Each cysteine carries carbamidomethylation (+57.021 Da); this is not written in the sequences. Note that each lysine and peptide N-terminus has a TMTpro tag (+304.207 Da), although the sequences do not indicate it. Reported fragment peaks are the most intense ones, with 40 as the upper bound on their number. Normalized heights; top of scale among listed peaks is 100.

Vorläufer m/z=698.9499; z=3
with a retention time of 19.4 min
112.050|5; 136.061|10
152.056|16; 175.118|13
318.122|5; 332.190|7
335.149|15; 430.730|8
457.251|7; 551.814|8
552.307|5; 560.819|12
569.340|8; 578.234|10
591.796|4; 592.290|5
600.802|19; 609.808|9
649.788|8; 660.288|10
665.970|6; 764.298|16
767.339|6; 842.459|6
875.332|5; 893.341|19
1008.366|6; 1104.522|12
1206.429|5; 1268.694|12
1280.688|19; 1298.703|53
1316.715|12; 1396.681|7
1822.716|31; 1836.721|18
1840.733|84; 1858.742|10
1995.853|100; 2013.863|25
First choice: SRDQS[Phospho]EDEGEGGECR
Assignment confidence: very high
Alternatives: nothing close
Molecular formula: C70[13C]7H125N24[15N]2O38PS
Theoretical neutral mass: 2093.8282 Da
Explained intensity: 20%
Bonds covered: 7 of 14
Stretches of unproven order: S1-D3, Q4-E6, G9-E10, G11-E13
Labelled peaks: 175.118: y1 | 318.122: y2-NH3 | 332.190: b3²⁺ | 335.149: y2 | 430.730: b5-H3PO4²⁺ | 578.234: y5 | 764.298: y7 | 767.339: b12-H3PO4²⁺ | 875.332: y8-H2O | 893.341: y8 | 1008.366: y9 | 1104.522: b7-H3PO4 | 1206.429: y11-H3PO4

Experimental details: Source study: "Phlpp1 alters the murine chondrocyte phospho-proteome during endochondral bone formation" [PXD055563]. Sampled organism(s): Mus musculus. Digested with trypsin. MS/MS acquired on Orbitrap Fusion Lumos.